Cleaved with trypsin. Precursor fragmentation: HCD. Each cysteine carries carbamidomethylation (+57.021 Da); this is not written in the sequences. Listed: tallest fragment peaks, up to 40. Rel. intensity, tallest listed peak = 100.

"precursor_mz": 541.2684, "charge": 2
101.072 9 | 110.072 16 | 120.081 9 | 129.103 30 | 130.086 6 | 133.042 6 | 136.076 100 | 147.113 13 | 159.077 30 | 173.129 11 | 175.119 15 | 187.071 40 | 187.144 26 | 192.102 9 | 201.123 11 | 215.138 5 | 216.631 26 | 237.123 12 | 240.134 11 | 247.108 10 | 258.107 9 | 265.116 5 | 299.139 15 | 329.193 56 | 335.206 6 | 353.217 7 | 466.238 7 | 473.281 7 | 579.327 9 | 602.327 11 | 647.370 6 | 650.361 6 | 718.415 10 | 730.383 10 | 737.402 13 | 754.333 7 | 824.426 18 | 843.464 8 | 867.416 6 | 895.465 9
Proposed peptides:
1. DAASSAIYGAR - 0.99
Modified residues: none | Elemental formula: C45H72N14O17 | Measured neutral mass: 1080.522 Da | Stretches of unproven order: D1-A2, Y8-A10
Matched peaks: 136.076 Imm-Y | 159.077 a2 | 175.119 y1 | 187.071 b2 | 258.107 b3 | 466.238 y4 | 579.327 y5 | 650.361 y6 | 737.402 y7 | 824.426 y8 | 895.465 y9